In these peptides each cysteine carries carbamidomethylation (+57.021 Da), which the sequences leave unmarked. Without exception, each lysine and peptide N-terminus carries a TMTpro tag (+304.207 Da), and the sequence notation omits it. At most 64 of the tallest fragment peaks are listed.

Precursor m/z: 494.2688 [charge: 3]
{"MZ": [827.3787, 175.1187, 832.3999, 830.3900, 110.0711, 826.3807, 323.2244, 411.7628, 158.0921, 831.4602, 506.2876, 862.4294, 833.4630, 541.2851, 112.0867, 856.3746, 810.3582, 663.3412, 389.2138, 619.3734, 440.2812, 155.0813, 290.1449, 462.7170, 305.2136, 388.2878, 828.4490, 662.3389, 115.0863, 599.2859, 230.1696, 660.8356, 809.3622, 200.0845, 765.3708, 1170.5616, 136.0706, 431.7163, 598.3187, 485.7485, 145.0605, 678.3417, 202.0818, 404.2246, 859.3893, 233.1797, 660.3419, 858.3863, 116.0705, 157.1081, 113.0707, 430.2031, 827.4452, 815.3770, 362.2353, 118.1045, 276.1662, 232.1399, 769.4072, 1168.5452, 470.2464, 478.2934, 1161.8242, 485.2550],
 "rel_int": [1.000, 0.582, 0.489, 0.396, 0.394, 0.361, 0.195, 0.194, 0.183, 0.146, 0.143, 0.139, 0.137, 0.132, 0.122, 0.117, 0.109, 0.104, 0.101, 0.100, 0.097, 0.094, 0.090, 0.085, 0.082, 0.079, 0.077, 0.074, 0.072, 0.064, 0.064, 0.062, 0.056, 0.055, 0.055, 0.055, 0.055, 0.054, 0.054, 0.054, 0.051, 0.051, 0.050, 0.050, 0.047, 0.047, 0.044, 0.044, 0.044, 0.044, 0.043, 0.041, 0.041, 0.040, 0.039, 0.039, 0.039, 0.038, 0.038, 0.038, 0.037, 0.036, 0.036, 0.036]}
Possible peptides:
- GGSLPSHHQTR - secure
Formula: C56[13C]7H102N20[15N]2O19 | Theoretical neutral mass: 1479.7867 Da | Precursor mass error: -1.4 ppm | Explained intensity: 30% | Backbone bonds with an ion: 9 of 10 | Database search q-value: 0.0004 | Source protein: Basement membrane-specific heparan sulfate proteoglycan core protein (HSPG2, P98160) | Organism: Homo sapiens | Precursor neutral mass: 1479.785 Da | Residues the ladder does not order: G2-S3
Matched peaks: y(1) (175.1187); y(2) (276.1662); y(3) (404.2246); y(4) (541.2851); y(5) (678.3417); y(6) (765.3708); y(7) (862.4294); y(7) 2+ (431.7163); b(1) (362.2353); b(3) (506.2876); b(4) (619.3734); y(1)-H2O (157.1081); y(1)-NH3 (158.0921); a(3) (478.2934); imm. H (110.0711); imm. R-NH3 (112.0867); whole tag (305.2136)

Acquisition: The sample under study is from Homo sapiens. Digestion enzyme: trypsin. Note that the data were acquired on Orbitrap Exploris 480 with HCD fragmentation.